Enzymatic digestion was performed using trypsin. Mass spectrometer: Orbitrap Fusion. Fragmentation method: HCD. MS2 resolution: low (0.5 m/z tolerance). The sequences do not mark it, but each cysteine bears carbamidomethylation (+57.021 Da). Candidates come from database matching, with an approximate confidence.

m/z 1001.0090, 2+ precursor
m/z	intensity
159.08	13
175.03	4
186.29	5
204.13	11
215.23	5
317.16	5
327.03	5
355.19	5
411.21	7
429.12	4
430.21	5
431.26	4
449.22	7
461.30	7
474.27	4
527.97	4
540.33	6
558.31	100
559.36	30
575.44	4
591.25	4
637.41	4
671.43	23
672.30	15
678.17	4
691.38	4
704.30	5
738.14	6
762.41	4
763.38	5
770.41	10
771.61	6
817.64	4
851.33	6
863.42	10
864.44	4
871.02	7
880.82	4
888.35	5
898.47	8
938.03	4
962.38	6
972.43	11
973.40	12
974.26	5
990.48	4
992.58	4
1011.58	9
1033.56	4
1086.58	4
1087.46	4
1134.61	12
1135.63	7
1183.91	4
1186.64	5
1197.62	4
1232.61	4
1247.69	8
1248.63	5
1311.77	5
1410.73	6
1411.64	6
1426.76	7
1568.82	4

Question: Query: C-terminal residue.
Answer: Lysine, symbol K.

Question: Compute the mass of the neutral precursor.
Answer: Using (m/z − 1.00728) × 2, the mass is 2000.003 Da.

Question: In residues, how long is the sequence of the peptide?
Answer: Number of residues: 18.

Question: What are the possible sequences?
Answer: ELWM[Oxidation]DNNALQVLPGSIGK
How sure: 0.99
Also possible: nothing close

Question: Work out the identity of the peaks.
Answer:
mz,ion
558.31,y(6)
559.36,y(6) M+1
671.43,y(7)
159.08,Imm-W
973.40,b(8)-17
972.43,b(8)-18
204.13,y(2)
770.41,y(8)
1011.58,y(10)
898.47,y(9)
461.30,y(5)
411.21,b(3)-18
1426.76,b(12)-17
771.61,y(8) M+1
540.33,y(6)-18
962.38,a(8)
215.23,a(2)
974.26,b(8)-17 M+1
317.16,y(3)
1086.58,b(9)-17
429.12,b(3)
691.38,b(5)
990.48,b(8)

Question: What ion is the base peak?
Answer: The ion observed at m/z 558.31 is y(6). It represents the last 6 residues (PGSIGK), charge 1+.

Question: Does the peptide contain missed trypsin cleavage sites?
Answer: None.

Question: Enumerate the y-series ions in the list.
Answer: y2, y3, y5, y6, y7, y8, y9 and y10.

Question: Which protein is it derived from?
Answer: Leucine-rich repeat-containing protein 7 (LRRC7, Q96NW7), residues 211 to 228.